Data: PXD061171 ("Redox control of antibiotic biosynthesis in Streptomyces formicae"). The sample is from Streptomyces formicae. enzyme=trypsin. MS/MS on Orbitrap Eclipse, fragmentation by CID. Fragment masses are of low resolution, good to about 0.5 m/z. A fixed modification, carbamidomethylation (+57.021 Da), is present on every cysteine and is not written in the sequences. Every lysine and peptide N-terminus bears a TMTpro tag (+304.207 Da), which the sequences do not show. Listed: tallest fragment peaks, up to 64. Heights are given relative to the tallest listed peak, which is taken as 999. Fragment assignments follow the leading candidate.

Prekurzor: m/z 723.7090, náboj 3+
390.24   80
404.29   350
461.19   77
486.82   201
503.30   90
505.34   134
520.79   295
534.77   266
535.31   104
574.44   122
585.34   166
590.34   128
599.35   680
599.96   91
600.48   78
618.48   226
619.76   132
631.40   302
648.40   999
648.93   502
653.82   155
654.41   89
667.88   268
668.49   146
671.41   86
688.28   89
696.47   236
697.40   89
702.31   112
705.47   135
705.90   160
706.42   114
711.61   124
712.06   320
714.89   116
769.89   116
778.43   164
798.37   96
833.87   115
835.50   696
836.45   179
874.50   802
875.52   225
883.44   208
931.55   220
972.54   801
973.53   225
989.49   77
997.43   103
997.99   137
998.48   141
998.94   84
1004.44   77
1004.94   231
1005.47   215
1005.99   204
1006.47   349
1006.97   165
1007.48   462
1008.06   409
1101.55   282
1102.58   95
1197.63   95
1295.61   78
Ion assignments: 648.40 (y11++); 874.50 (b6); 972.54 (y8); 835.50 (y7); 599.35 (b9++); 404.29 (b1); 631.40 (y5 or b4); 1101.55 (y9); 667.88 (b10++); 534.77 (b8++); 696.47 (b11++); 875.52 (b6 isotope); 973.53 (y8 isotope); 931.55 (b7); 883.44 (y16++); 486.82 (y8++); 836.45 (y7 isotope); 778.43 (y6); 705.90 (y12++); 998.48 (b16++); 619.76 (y10++); 590.34 (b9-H2O++); 574.44 (b3); 769.89 (y13++ or b12++); 833.87 (b13++); 798.37 (y14++); 1102.58 (y9 isotope); 1197.63 (b9); 503.30 (y4); 390.24 (y3); 1295.61 (y11); 461.19 (b2)
Suggested sequence: VGIGQDGHEHGFQLSQR
Confidence: 50%
Other possibilities: VGIGQDGHEHGFQISQR (prob. 50%)